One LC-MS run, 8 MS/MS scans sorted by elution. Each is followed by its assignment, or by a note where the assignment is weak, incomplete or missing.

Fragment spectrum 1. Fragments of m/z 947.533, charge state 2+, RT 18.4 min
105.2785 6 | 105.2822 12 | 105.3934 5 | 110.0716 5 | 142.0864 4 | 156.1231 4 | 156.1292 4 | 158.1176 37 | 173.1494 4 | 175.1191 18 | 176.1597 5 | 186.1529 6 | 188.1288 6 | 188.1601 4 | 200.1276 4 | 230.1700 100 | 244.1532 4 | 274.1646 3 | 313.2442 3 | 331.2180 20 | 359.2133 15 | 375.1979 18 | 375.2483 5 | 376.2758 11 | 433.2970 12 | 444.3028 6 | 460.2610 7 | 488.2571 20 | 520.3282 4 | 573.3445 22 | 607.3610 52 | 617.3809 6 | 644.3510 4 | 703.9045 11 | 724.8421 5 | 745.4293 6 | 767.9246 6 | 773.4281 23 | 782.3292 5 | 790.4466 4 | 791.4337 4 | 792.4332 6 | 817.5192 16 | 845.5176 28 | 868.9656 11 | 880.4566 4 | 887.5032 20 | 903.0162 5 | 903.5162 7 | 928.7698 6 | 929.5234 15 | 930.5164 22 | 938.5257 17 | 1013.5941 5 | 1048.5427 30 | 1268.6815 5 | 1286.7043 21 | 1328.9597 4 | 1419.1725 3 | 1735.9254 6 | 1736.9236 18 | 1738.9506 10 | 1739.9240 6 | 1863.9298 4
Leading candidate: (+229.16)-EEK(+229.16)PAASDSSGK(+229.16) isolated at M+1
Estimated probability: 99%
Calculated mass: 1892.0460 Da
From protein: TFG protein (Tfg, Q9Z1A1)
Interpreted peaks:
105.2785 6 "n/a" | 105.2822 12 "n/a" | 105.3934 5 "n/a" | 110.0716 5 "n/a" | 142.0864 4 "n/a" | 156.1231 4 "n/a" | 156.1292 4 "n/a" | 158.1176 37 "n/a" | 173.1494 4 "n/a" | 175.1191 18 "n/a" | 176.1597 5 "n/a" | 186.1529 6 "n/a" | 188.1288 6 "n/a" | 188.1601 4 "n/a" | 200.1276 4 "n/a" | 230.1700 100 "cleaved tag" | 244.1532 4 "n/a" | 274.1646 3 "n/a" | 313.2442 3 "n/a" | 331.2180 20 "a1" | 359.2133 15 "b1" | 375.1979 18 "n/a" | 375.2483 5 "n/a" | 376.2758 11 "y1" | 433.2970 12 "y2" | 444.3028 6 "n/a" | 460.2610 7 "a2" | 488.2571 20 "b2" | 520.3282 4 "y3" | 573.3445 22 "n/a" | 607.3610 52 "y4" | 617.3809 6 "n/a" | 644.3510 4 "n/a" | 703.9045 11 "n/a" | 724.8421 5 "n/a" | 745.4293 6 "n/a" | 767.9246 6 "y11++" | 773.4281 23 "n/a" | 782.3292 5 "n/a" | 790.4466 4 "n/a" | 791.4337 4 "n/a" | 792.4332 6 "n/a" | 817.5192 16 "a3" | 845.5176 28 "b3" | 868.9656 11 "n/a" | 880.4566 4 "y7" | 887.5032 20 "n/a" | 903.0162 5 "n/a" | 903.5162 7 "n/a" | 928.7698 6 "n/a" | 929.5234 15 "n/a" | 930.5164 22 "n/a" | 938.5257 17 "parent-NH3++" | 1013.5941 5 "b5" | 1048.5427 30 "y9" | 1268.6815 5 "b8-H2O" | 1286.7043 21 "b8" | 1328.9597 4 "n/a" | 1419.1725 3 "n/a" | 1735.9254 6 "n/a" | 1736.9236 18 "n/a" | 1738.9506 10 "n/a" | 1739.9240 6 "n/a" | 1863.9298 4 "n/a"

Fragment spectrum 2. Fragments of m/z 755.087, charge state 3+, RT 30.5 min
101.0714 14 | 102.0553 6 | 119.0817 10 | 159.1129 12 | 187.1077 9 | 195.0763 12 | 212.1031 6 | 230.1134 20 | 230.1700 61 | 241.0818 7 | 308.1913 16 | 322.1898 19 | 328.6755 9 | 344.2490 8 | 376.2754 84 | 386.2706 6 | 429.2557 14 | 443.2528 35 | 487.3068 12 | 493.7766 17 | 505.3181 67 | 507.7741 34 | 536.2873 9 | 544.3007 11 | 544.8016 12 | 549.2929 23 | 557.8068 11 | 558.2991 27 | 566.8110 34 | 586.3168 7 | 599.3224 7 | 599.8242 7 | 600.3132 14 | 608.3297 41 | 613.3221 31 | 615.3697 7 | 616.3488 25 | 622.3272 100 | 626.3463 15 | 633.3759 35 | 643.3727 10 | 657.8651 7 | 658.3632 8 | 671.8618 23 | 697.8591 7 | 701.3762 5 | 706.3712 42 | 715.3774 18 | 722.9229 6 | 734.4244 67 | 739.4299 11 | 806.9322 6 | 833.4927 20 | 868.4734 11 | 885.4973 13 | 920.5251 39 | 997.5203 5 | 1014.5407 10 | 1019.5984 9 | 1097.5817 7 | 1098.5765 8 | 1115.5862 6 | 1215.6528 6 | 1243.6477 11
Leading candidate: (+229.16)-RQELEETQVSVTQEK(+229.16) isolated at M+1
Estimated probability: 99%
Calculated mass: 2261.2269 Da
From protein: Myosin-7B (Myh7b, A2AQP0)
Interpreted peaks:
101.0714 14 "immonium Q" | 102.0553 6 "immonium E" | 119.0817 10 "n/a" | 159.1129 12 "internal VS-CO" | 187.1077 9 "internal VS" | 195.0763 12 "n/a" | 212.1031 6 "internal TQ-H2O" | 230.1134 20 "internal TQ" | 230.1700 61 "cleaved tag" | 241.0818 7 "n/a" | 308.1913 16 "n/a" | 322.1898 19 "b3++" | 328.6755 9 "n/a" | 344.2490 8 "n/a" | 376.2754 84 "y1" | 386.2706 6 "b1" | 429.2557 14 "n/a" | 443.2528 35 "b5++" | 487.3068 12 "y2-H2O" | 493.7766 17 "n/a" | 505.3181 67 "y2" | 507.7741 34 "b6++" | 536.2873 9 "n/a" | 544.3007 11 "n/a" | 544.8016 12 "n/a" | 549.2929 23 "b7-H2O++" | 557.8068 11 "n/a" | 558.2991 27 "b7++" | 566.8110 34 "n/a" | 586.3168 7 "n/a" | 599.3224 7 "n/a" | 599.8242 7 "n/a" | 600.3132 14 "n/a" | 608.3297 41 "n/a" | 613.3221 31 "b8-H2O++" | 615.3697 7 "y3-H2O" | 616.3488 25 "y3-NH3" | 622.3272 100 "b8++" | 626.3463 15 "b3-NH3" | 633.3759 35 "y3" | 643.3727 10 "b3" | 657.8651 7 "n/a" | 658.3632 8 "n/a" | 671.8618 23 "b9++" | 697.8591 7 "n/a" | 701.3762 5 "n/a" | 706.3712 42 "b10-H2O++" | 715.3774 18 "b10++" | 722.9229 6 "n/a" | 734.4244 67 "y4" | 739.4299 11 "b4-NH3" | 806.9322 6 "n/a" | 833.4927 20 "y5" | 868.4734 11 "b5-NH3" | 885.4973 13 "b5" | 920.5251 39 "y6" | 997.5203 5 "b6-NH3" | 1014.5407 10 "b6" | 1019.5984 9 "y7" | 1097.5817 7 "b7-H2O" | 1098.5765 8 "b7-H2O iso1" | 1115.5862 6 "b7" | 1215.6528 6 "a8" | 1243.6477 11 "b8"

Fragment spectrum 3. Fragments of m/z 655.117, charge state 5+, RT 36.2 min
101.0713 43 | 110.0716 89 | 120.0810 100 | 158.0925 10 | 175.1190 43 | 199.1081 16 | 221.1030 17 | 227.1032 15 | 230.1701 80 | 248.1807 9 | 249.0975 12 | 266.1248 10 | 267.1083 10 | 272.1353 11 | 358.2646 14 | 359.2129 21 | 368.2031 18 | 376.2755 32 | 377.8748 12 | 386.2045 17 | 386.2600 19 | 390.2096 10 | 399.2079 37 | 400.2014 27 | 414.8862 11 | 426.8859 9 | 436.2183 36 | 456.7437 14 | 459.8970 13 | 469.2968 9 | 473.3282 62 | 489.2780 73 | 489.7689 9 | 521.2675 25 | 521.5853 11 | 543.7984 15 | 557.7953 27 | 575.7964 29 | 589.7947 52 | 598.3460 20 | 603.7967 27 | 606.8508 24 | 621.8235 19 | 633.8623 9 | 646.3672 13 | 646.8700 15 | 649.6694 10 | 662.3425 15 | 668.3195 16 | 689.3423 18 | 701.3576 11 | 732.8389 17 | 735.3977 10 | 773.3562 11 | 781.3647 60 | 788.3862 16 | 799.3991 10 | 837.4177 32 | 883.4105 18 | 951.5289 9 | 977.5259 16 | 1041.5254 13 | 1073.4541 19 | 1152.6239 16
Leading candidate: (+229.16)-GVM(+15.99)EHLEHQAQGFPEEFRDSPDVTNR isolated at M+1
Estimated probability: 98%
Calculated mass: 3269.5363 Da
From protein: Spectrin beta chain, erythrocytic (Sptb, P15508)
Interpreted peaks:
101.0713 43 "immonium Q" | 110.0716 89 "immonium H" | 120.0810 100 "immonium F" | 158.0925 10 "y1-NH3" | 175.1190 43 "y1" | 199.1081 16 "internal PE-CO" | 221.1030 17 "n/a" | 227.1032 15 "internal PE" | 230.1701 80 "cleaved tag" | 248.1807 9 "n/a" | 249.0975 12 "internal EH-H2O" | 266.1248 10 "internal HQ" | 267.1083 10 "internal EH" | 272.1353 11 "y2-NH3" | 358.2646 14 "a2" | 359.2129 21 "n/a" | 368.2031 18 "n/a" | 376.2755 32 "n/a" | 377.8748 12 "n/a" | 386.2045 17 "n/a" | 386.2600 19 "b2" | 390.2096 10 "y3" | 399.2079 37 "n/a" | 400.2014 27 "b5++" | 414.8862 11 "n/a" | 426.8859 9 "n/a" | 436.2183 36 "b9+++" | 456.7437 14 "b6++" | 459.8970 13 "b10+++" | 469.2968 9 "b3-CH4SO" | 473.3282 62 "n/a" | 489.2780 73 "y4" | 489.7689 9 "n/a" | 521.2675 25 "b7++" | 521.5853 11 "b12+++" | 543.7984 15 "n/a" | 557.7953 27 "n/a" | 575.7964 29 "n/a" | 589.7947 52 "b8++" | 598.3460 20 "n/a" | 603.7967 27 "y10++" | 606.8508 24 "n/a" | 621.8235 19 "n/a" | 633.8623 9 "n/a" | 646.3672 13 "n/a" | 646.8700 15 "n/a" | 649.6694 10 "n/a" | 662.3425 15 "b4" | 668.3195 16 "y11++" | 689.3423 18 "b10++" | 701.3576 11 "y6" | 732.8389 17 "y12++" | 735.3977 10 "b5-CH4SO" | 773.3562 11 "n/a" | 781.3647 60 "y13++" | 788.3862 16 "y7" | 799.3991 10 "b5" | 837.4177 32 "n/a" | 883.4105 18 "y15++" | 951.5289 9 "n/a" | 977.5259 16 "b7-CH4SO" | 1041.5254 13 "b7" | 1073.4541 19 "n/a" | 1152.6239 16 "n/a"

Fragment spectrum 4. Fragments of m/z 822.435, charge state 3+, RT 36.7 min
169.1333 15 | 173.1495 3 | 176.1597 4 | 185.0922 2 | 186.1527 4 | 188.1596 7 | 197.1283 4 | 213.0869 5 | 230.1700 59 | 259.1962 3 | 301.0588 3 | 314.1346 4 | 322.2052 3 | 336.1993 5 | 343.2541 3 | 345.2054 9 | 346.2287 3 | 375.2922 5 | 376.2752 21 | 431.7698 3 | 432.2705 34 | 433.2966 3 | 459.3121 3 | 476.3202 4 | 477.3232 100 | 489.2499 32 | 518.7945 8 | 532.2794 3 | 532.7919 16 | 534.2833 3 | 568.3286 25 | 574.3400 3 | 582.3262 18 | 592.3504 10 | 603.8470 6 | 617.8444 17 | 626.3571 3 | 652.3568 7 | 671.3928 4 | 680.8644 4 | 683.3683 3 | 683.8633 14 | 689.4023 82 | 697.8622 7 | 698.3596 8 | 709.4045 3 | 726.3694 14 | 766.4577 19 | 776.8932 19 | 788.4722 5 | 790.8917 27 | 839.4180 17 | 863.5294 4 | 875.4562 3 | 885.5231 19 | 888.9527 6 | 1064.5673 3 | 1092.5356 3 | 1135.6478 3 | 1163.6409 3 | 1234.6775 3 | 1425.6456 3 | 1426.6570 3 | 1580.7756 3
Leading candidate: (+229.16)-GSDK(+229.16)W(+31.99)VAC(+57.02)GEPVPDTK(+229.16)
Estimated probability: 90%
Calculated mass: 2464.2877 Da
From protein: Titin (Ttn, A2ASS6)
Interpreted peaks:
169.1333 15 "internal PV-CO" | 173.1495 3 "n/a" | 176.1597 4 "n/a" | 185.0922 2 "internal PD-CO" | 186.1527 4 "n/a" | 188.1596 7 "n/a" | 197.1283 4 "internal PV" | 213.0869 5 "internal PD" | 230.1700 59 "cleaved tag" | 259.1962 3 "a1" | 301.0588 3 "n/a" | 314.1346 4 "internal PDT" | 322.2052 3 "n/a" | 336.1993 5 "y4-H2O++" | 343.2541 3 "n/a" | 345.2054 9 "y4++" | 346.2287 3 "a2" | 375.2922 5 "n/a" | 376.2752 21 "y1" | 431.7698 3 "n/a" | 432.2705 34 "n/a" | 433.2966 3 "n/a" | 459.3121 3 "y2-H2O" | 476.3202 4 "n/a" | 477.3232 100 "y2" | 489.2499 32 "b3" | 518.7945 8 "n/a" | 532.2794 3 "n/a" | 532.7919 16 "b5++" | 534.2833 3 "n/a" | 568.3286 25 "n/a" | 574.3400 3 "y3-H2O" | 582.3262 18 "b6++" | 592.3504 10 "y3" | 603.8470 6 "n/a" | 617.8444 17 "b7++" | 626.3571 3 "n/a" | 652.3568 7 "n/a" | 671.3928 4 "y4-H2O" | 680.8644 4 "n/a" | 683.3683 3 "n/a" | 683.8633 14 "n/a" | 689.4023 82 "y4" | 697.8622 7 "b8++" | 698.3596 8 "b8++ iso1" | 709.4045 3 "n/a" | 726.3694 14 "b9++" | 766.4577 19 "n/a" | 776.8932 19 "n/a" | 788.4722 5 "y5" | 790.8917 27 "b10++" | 839.4180 17 "b11++" | 863.5294 4 "n/a" | 875.4562 3 "n/a" | 885.5231 19 "y6" | 888.9527 6 "b12++" | 1064.5673 3 "b5" | 1092.5356 3 "n/a" | 1135.6478 3 "a6" | 1163.6409 3 "b6" | 1234.6775 3 "b7" | 1425.6456 3 "n/a" | 1426.6570 3 "n/a" | 1580.7756 3 "b10"

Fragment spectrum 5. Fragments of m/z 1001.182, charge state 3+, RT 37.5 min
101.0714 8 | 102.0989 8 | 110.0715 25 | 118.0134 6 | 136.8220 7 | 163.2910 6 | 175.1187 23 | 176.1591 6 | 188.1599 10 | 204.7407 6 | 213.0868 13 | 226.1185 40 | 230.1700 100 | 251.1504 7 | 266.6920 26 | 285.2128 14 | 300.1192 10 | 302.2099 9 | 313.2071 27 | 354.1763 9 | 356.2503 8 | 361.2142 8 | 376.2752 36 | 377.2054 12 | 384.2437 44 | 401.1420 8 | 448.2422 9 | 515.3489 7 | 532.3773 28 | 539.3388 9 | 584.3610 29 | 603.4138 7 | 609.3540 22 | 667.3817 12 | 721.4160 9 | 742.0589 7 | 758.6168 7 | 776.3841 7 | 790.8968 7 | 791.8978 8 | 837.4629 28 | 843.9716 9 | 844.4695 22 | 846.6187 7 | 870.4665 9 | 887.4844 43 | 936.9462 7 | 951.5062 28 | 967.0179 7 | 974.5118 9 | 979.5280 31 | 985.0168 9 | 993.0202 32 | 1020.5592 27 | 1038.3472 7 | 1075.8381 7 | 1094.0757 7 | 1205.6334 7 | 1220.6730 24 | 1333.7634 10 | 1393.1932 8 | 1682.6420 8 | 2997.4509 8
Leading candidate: (+229.16)-M(+15.99)APQLDN(+0.98)PDSPQQISISNSEARK(+229.16)
Estimated probability: 55%
Alternative assignments: (+229.16)-M(+15.99)APQ(+0.98)LDNPDSPQQISISNSEARK(+229.16) (20%); (+229.16)-M(+15.99)APQLDNPDSPQQISISNSEARK(+229.16) isolated at M+1 (10%)
Deamidation and a 13C precursor both add about 1 Da.
From protein: Laminin subunit alpha-2 (Lama2, Q60675)
Interpreted peaks, assuming the first:
101.0714 8 "immonium Q" | 102.0989 8 "n/a" | 110.0715 25 "n/a" | 118.0134 6 "n/a" | 136.8220 7 "n/a" | 163.2910 6 "n/a" | 175.1187 23 "n/a" | 176.1591 6 "n/a" | 188.1599 10 "n/a" | 204.7407 6 "n/a" | 213.0868 13 "n/a" | 226.1185 40 "n/a" | 230.1700 100 "cleaved tag" | 251.1504 7 "n/a" | 266.6920 26 "y2++" | 285.2128 14 "n/a" | 300.1192 10 "internal PDS" | 302.2099 9 "y3++" | 313.2071 27 "n/a" | 354.1763 9 "internal PQQ" | 356.2503 8 "n/a" | 361.2142 8 "n/a" | 376.2752 36 "y1" | 377.2054 12 "b1" | 384.2437 44 "b2-CH4SO" | 401.1420 8 "n/a" | 448.2422 9 "b2" | 515.3489 7 "y2-NH3" | 532.3773 28 "y2" | 539.3388 9 "n/a" | 584.3610 29 "n/a" | 603.4138 7 "y3" | 609.3540 22 "b4-CH4SO" | 667.3817 12 "y10++" | 721.4160 9 "n/a" | 742.0589 7 "n/a" | 758.6168 7 "n/a" | 776.3841 7 "n/a" | 790.8968 7 "n/a" | 791.8978 8 "n/a" | 837.4629 28 "b6-CH4SO" | 843.9716 9 "y13++" | 844.4695 22 "n/a" | 846.6187 7 "n/a" | 870.4665 9 "n/a" | 887.4844 43 "y14++" | 936.9462 7 "n/a" | 951.5062 28 "n/a" | 967.0179 7 "n/a" | 974.5118 9 "n/a" | 979.5280 31 "n/a" | 985.0168 9 "y16-NH3++" | 993.0202 32 "n/a" | 1020.5592 27 "y7" | 1038.3472 7 "n/a" | 1075.8381 7 "n/a" | 1094.0757 7 "n/a" | 1205.6334 7 "n/a" | 1220.6730 24 "y9" | 1333.7634 10 "y10" | 1393.1932 8 "n/a" | 1682.6420 8 "n/a" | 2997.4509 8 "n/a"

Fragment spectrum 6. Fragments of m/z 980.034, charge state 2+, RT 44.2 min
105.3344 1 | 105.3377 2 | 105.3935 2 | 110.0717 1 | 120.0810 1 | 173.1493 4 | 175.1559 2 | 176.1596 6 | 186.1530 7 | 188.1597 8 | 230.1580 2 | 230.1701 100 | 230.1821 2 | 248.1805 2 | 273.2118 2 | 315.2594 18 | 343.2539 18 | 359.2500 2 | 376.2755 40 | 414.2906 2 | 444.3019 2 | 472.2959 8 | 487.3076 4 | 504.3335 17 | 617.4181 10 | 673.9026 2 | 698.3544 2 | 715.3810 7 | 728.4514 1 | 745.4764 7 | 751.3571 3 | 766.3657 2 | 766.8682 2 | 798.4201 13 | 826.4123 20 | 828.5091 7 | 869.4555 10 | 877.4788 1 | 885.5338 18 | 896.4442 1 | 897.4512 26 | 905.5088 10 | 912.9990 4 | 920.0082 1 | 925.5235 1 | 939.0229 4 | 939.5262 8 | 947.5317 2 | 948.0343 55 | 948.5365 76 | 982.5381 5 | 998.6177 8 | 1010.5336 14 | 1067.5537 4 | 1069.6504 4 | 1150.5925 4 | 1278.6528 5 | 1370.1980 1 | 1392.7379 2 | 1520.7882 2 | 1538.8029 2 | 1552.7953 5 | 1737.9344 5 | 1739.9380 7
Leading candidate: (+229.16)-IED(-18.01)EQALGM(+15.99)QLQK(+229.16)
Estimated probability: 85%
Alternative assignments: (+229.16)-IEDE(-18.01)QALGM(+15.99)QLQK(+229.16) (5%)
Too few site-determining ions to place the modification firmly.
Calculated mass: 1958.0549 Da
Interpreted peaks, assuming the first:
105.3344 1 "n/a" | 105.3377 2 "n/a" | 105.3935 2 "n/a" | 110.0717 1 "n/a" | 120.0810 1 "n/a" | 173.1493 4 "n/a" | 175.1559 2 "n/a" | 176.1596 6 "n/a" | 186.1530 7 "n/a" | 188.1597 8 "n/a" | 230.1580 2 "n/a" | 230.1701 100 "cleaved tag" | 230.1821 2 "n/a" | 248.1805 2 "n/a" | 273.2118 2 "n/a" | 315.2594 18 "a1" | 343.2539 18 "b1" | 359.2500 2 "y1-NH3" | 376.2755 40 "y1" | 414.2906 2 "n/a" | 444.3019 2 "a2" | 472.2959 8 "b2" | 487.3076 4 "y2-NH3" | 504.3335 17 "y2" | 617.4181 10 "y3" | 673.9026 2 "n/a" | 698.3544 2 "b4" | 715.3810 7 "n/a" | 728.4514 1 "y4-NH3" | 745.4764 7 "y4" | 751.3571 3 "n/a" | 766.3657 2 "n/a" | 766.8682 2 "n/a" | 798.4201 13 "a5" | 826.4123 20 "b5" | 828.5091 7 "y5-CH4SO" | 869.4555 10 "a6" | 877.4788 1 "n/a" | 885.5338 18 "y6-CH4SO" | 896.4442 1 "n/a" | 897.4512 26 "b6" | 905.5088 10 "n/a" | 912.9990 4 "n/a" | 920.0082 1 "n/a" | 925.5235 1 "n/a" | 939.0229 4 "n/a" | 939.5262 8 "n/a" | 947.5317 2 "n/a" | 948.0343 55 "parent-CH4SO++" | 948.5365 76 "parent-CH4SO++ iso1" | 982.5381 5 "a7" | 998.6177 8 "y7-CH4SO" | 1010.5336 14 "b7" | 1067.5537 4 "b8" | 1069.6504 4 "y8-CH4SO" | 1150.5925 4 "b9-CH4SO" | 1278.6528 5 "b10-CH4SO" | 1370.1980 1 "n/a" | 1392.7379 2 "n/a" | 1520.7882 2 "n/a" | 1538.8029 2 "n/a" | 1552.7953 5 "n/a" | 1737.9344 5 "n/a" | 1739.9380 7 "n/a"

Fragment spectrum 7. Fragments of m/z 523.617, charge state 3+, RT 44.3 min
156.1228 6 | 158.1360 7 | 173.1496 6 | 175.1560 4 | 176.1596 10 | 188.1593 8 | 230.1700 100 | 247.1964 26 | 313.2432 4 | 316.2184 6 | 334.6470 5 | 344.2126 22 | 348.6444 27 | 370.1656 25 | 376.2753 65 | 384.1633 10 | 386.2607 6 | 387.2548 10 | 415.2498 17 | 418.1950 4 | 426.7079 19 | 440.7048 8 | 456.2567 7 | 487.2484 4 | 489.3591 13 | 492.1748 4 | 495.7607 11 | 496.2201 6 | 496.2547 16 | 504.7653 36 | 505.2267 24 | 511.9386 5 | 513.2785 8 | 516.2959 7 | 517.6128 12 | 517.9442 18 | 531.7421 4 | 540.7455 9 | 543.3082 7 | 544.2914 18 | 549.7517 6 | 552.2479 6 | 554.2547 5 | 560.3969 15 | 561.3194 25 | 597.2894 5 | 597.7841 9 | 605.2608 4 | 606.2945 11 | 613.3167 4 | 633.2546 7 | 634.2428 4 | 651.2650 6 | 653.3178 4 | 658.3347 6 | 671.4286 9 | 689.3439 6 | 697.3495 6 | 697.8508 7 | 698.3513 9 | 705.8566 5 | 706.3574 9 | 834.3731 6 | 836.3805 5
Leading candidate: (+229.16)-NAENAIEALK(+229.16) and a calcium ion in place of two protons (+37.947 Da), position not fixed by the fragments
Estimated probability: 90%
Interpreted peaks:
156.1228 6 "n/a" | 158.1360 7 "n/a" | 173.1496 6 "n/a" | 175.1560 4 "n/a" | 176.1596 10 "n/a" | 188.1593 8 "n/a" | 230.1700 100 "cleaved tag" | 247.1964 26 "n/a" | 313.2432 4 "n/a" | 316.2184 6 "a1" | 334.6470 5 "n/a" | 344.2126 22 "b1" | 348.6444 27 "n/a" | 370.1656 25 "n/a" | 376.2753 65 "y1" | 384.1633 10 "n/a" | 386.2607 6 "n/a" | 387.2548 10 "a2" | 415.2498 17 "b2" | 418.1950 4 "n/a" | 426.7079 19 "n/a" | 440.7048 8 "n/a" | 456.2567 7 "y6++" | 487.2484 4 "n/a" | 489.3591 13 "y2" | 492.1748 4 "n/a" | 495.7607 11 "n/a" | 496.2201 6 "n/a" | 496.2547 16 "n/a" | 504.7653 36 "y7-NH3++" | 505.2267 24 "n/a" | 511.9386 5 "n/a" | 513.2785 8 "y7++" | 516.2959 7 "a3" | 517.6128 12 "parent-H2O+++" | 517.9442 18 "parent-NH3+++" | 531.7421 4 "n/a" | 540.7455 9 "n/a" | 543.3082 7 "n/a" | 544.2914 18 "b3" | 549.7517 6 "n/a" | 552.2479 6 "n/a" | 554.2547 5 "n/a" | 560.3969 15 "y3" | 561.3194 25 "n/a" | 597.2894 5 "n/a" | 597.7841 9 "n/a" | 605.2608 4 "n/a" | 606.2945 11 "n/a" | 613.3167 4 "y9++" | 633.2546 7 "n/a" | 634.2428 4 "n/a" | 651.2650 6 "n/a" | 653.3178 4 "n/a" | 658.3347 6 "b4" | 671.4286 9 "n/a" | 689.3439 6 "n/a" | 697.3495 6 "n/a" | 697.8508 7 "n/a" | 698.3513 9 "n/a" | 705.8566 5 "n/a" | 706.3574 9 "n/a" | 834.3731 6 "n/a" | 836.3805 5 "n/a"

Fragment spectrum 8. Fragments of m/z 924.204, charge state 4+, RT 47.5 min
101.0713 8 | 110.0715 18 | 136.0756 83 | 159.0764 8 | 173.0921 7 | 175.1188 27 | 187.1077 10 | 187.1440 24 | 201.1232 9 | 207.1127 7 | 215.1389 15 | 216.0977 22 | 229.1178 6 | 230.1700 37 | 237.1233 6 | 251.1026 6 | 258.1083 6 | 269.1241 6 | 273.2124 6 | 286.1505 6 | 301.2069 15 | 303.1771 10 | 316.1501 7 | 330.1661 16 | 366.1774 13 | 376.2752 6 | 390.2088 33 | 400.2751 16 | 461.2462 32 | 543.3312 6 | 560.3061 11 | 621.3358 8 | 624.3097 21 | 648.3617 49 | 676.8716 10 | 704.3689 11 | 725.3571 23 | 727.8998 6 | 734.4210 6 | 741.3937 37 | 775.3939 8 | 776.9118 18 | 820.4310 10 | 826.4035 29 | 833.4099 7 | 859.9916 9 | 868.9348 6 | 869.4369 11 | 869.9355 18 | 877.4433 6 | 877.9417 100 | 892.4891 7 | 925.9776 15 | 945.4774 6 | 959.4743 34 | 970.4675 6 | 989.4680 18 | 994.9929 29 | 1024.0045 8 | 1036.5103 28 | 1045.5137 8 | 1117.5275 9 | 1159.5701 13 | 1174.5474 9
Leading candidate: (+229.16)-AVC(+57.02)TNYK(+229.16)GEASDYATLDVTGGAYTTYASQR isolated at M+2
Estimated probability: 99%
Calculated mass: 3690.7878 Da
From protein: Titin (Ttn, A2ASS6)
Interpreted peaks:
101.0713 8 "immonium Q" | 110.0715 18 "n/a" | 136.0756 83 "immonium Y" | 159.0764 8 "internal AS" | 173.0921 7 "internal AT" | 175.1188 27 "y1" | 187.1077 10 "n/a" | 187.1440 24 "internal TL-CO" | 201.1232 9 "internal VT" | 207.1127 7 "n/a" | 215.1389 15 "internal TL" | 216.0977 22 "internal TN" | 229.1178 6 "internal LD" | 230.1700 37 "cleaved tag" | 237.1233 6 "n/a" | 251.1026 6 "n/a" | 258.1083 6 "internal GEA" | 269.1241 6 "n/a" | 273.2124 6 "a1" | 286.1505 6 "y2-NH3" | 301.2069 15 "b1" | 303.1771 10 "y2" | 316.1501 7 "internal DVT" | 330.1661 16 "internal TLD" | 366.1774 13 "n/a" | 376.2752 6 "n/a" | 390.2088 33 "y3" | 400.2751 16 "b2" | 461.2462 32 "y4" | 543.3312 6 "n/a" | 560.3061 11 "b3" | 621.3358 8 "n/a" | 624.3097 21 "y5" | 648.3617 49 "b7++" | 676.8716 10 "b8++" | 704.3689 11 "n/a" | 725.3571 23 "y6" | 727.8998 6 "n/a" | 734.4210 6 "n/a" | 741.3937 37 "b9++" | 775.3939 8 "b5" | 776.9118 18 "b10++" | 820.4310 10 "b11++" | 826.4035 29 "y7" | 833.4099 7 "n/a" | 859.9916 9 "n/a" | 868.9348 6 "b12-H2O++" | 869.4369 11 "b12-H2O++ iso1" | 869.9355 18 "b12-H2O++ iso2" | 877.4433 6 "n/a" | 877.9417 100 "b12++" | 892.4891 7 "n/a" | 925.9776 15 "n/a" | 945.4774 6 "n/a" | 959.4743 34 "b13++" | 970.4675 6 "n/a" | 989.4680 18 "y8" | 994.9929 29 "b14++" | 1024.0045 8 "n/a" | 1036.5103 28 "b15-H2O++" | 1045.5137 8 "b15++" | 1117.5275 9 "y10" | 1159.5701 13 "b17++" | 1174.5474 9 "y11"

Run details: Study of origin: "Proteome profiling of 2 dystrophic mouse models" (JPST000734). Sample source (organism): Mus musculus. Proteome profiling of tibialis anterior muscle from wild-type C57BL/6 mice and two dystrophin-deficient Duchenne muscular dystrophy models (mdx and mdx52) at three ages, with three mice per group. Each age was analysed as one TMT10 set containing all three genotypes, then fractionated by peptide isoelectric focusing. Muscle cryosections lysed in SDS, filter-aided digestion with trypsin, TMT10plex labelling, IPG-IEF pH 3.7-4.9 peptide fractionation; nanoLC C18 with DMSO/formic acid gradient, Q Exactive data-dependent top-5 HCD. Conditions of this sample: strain: C57BL/6 background; material: tibialis anterior muscle; health: mixed: healthy and Duchenne muscular dystrophy models; multiplexed genotypes: wild type, mdx, mdx52 (3 mice each); fraction: IEF fraction 50. The protein sample was treated with trypsin for digestion. Fragmentation was carried out by HCD, with Q Exactive as the instrument.